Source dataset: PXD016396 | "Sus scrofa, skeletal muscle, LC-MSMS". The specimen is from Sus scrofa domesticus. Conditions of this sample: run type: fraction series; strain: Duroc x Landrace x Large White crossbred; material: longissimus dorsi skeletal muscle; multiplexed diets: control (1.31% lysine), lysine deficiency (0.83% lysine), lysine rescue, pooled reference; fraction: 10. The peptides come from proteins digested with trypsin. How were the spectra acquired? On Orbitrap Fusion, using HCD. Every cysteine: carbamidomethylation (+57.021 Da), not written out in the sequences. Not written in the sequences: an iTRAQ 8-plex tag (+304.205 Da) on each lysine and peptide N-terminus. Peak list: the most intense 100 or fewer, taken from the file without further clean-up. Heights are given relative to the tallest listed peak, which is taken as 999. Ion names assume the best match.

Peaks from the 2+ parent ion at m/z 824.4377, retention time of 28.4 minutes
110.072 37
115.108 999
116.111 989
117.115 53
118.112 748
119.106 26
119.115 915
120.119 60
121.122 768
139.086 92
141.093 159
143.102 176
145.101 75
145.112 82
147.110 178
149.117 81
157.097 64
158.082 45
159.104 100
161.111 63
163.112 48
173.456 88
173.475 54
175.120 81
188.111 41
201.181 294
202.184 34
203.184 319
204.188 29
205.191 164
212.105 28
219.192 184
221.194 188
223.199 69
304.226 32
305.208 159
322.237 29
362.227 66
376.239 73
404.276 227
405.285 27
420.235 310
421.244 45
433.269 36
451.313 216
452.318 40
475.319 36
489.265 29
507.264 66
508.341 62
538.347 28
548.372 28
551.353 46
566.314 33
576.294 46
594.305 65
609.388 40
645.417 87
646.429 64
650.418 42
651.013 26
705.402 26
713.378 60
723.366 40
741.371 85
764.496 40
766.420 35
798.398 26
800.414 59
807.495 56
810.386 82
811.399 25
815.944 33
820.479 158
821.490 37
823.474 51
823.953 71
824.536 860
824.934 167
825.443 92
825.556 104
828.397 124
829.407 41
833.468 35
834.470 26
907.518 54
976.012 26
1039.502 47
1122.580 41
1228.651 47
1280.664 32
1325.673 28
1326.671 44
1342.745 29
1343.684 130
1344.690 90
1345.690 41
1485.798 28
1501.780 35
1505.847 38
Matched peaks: 451.313 (y1); 508.341 (y2); 609.388 (y3); 820.479 (y5); 907.518 (y6); 1228.651 (y9); 420.235 (b1); 507.264 (b2); 594.305 (b3); 741.371 (b4); 828.397 (b5); 1039.502 (b7); 489.265 (b2-H2O); 576.294 (b3-H2O); 723.366 (b4-H2O); 810.386 (b5-H2O); 566.314 (a3); 713.378 (a4); 815.944 (prec-NH3^2); 115.108 (tag reporter); 116.111 (tag reporter); 117.115 (tag reporter); 118.112 (tag reporter); 119.106 (tag reporter); 119.115 (tag reporter); 120.119 (tag reporter); 121.122 (tag reporter); 452.318 (y1 13C); 829.407 (b5 13C)
Putative peptide: DSSFSPNTGK
Probability correct: 0.99
Error: -7.1 ppm | Intensity explained: 51% | Specificity: one end was not made by the enzyme